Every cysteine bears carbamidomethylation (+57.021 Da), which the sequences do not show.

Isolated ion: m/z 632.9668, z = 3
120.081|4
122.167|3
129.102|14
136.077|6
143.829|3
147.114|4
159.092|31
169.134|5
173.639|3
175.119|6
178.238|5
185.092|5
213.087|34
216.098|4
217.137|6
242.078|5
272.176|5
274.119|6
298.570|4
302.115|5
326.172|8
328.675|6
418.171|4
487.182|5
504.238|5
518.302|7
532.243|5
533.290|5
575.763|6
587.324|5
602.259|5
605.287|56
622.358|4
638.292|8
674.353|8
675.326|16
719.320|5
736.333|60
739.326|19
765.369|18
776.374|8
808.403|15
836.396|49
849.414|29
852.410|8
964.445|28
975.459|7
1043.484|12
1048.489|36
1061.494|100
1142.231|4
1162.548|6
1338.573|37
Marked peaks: 120.081 [immonium F] | 129.102 [y1-H2O] | 147.114 [y1] | 185.092 [PD-CO internal] | 213.087 [PD internal] | 216.098 [TN internal] | 326.172 [PDL internal] | 504.238 [y4] | 518.302 [b4] | 587.324 [b5-H2O] | 605.287 [y5] | 638.292 [b11-NH3++] | 736.333 [y6] | 765.369 [b6] | 808.403 [a7] | 836.396 [b7] | 849.414 [y7] | 964.445 [y8] | 1043.484 [y9-H2O] | 1048.489 [b9] | 1061.494 [y9]
Best hit: KIFESCAPDLMTNNEK, 0.99
Calculated monoisotopic mass: 1895.8757 Da | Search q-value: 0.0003 | Organism: Trichoplusia ni | Precursor neutral mass: 1895.879 Da | Order not fixed by the main ion series: K1-E4, S5-C6, N13-E15

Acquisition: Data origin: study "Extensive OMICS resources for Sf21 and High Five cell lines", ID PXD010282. The study covers Spodoptera frugiperda and Trichoplusia ni. Experimental condition: strain: High Five; material: cells; extract: tryptic peptides, high pH reversed-phase prefractionated; method: MaxQuant Andromeda peak list, HCD FTMS. Protein cleavage by trypsin. These are deconvoluted peaks, so an ion of higher charge, the precursor included, can appear at its 1+ m/z.